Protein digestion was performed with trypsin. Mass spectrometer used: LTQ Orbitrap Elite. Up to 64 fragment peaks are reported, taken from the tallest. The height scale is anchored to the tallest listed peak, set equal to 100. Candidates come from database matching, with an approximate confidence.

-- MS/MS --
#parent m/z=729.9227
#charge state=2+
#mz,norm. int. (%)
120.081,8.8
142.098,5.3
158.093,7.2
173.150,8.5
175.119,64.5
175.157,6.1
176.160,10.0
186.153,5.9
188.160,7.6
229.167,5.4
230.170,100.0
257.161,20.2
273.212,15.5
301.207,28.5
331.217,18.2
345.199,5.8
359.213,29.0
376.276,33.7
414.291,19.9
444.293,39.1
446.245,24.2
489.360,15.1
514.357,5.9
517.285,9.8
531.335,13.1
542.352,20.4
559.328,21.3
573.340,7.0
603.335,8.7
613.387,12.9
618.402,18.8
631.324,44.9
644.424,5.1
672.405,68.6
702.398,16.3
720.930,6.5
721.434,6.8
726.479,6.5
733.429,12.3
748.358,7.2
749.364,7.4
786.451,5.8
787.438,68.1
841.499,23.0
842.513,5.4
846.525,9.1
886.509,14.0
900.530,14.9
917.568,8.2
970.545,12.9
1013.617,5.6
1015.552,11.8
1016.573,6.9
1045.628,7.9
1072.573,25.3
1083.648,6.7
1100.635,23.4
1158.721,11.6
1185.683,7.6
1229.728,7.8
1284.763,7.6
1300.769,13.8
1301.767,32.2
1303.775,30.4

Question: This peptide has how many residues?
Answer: Residues: 11.

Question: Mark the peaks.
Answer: whole tag (230.17) | b_4 (672.41) | b_5 (787.44) | y_1 (175.12) | y_4 (444.29) | b_1 (359.21) | b_8 (1072.57) | b_2 (446.25) | y_10 (1100.64) | b_3 (559.33) | y_2-17 (257.16) | a_1 (331.22) | b_6 (886.51) | a_3 (531.34) | b_7 (1015.55) | y_1-17 (158.09) | y_5 (573.34)

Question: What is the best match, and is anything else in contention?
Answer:
- [+229.1629]-ESIIDVEGIVR: 99%